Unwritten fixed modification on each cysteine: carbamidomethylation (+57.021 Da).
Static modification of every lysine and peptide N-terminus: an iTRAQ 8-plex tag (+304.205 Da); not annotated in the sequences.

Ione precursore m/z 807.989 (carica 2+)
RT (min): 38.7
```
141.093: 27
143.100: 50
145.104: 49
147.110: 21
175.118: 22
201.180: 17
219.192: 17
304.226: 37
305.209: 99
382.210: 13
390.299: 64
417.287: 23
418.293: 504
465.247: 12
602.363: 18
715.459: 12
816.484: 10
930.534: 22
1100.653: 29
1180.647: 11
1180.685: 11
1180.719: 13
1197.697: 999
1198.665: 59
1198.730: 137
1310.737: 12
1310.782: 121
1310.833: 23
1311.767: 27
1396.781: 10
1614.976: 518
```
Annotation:
* 1197.697 = y(12)
* 1614.976 = precursor
* 418.293 = b(1)
* 390.299 = a(1)
* 1100.653 = y(11)
* 175.118 = y(1)
* 930.534 = y(9)
* 602.363 = y(6)
* 382.210 = internal PGLN
* 715.459 = y(7)
* 1180.685 = y(12)-NH3
* 816.484 = y(8)
Possible identities:
- IPGLNTLGVSLAR (confidence 0.99)
Mods: only the fixed ones
Matched intensity: 74%
Bond coverage: 7 of 12
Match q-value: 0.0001

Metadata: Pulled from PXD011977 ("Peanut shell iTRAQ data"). Sample origin: Arachis hypogaea. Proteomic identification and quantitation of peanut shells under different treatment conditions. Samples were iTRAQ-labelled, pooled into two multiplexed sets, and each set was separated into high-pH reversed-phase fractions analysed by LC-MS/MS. Conditions of this sample: run type: fraction series; material: shell; extract: high-pH reversed-phase peptide fraction; itraq channels: mixed treatment conditions. Protein cleavage by trypsin. Run on TripleTOF 5600.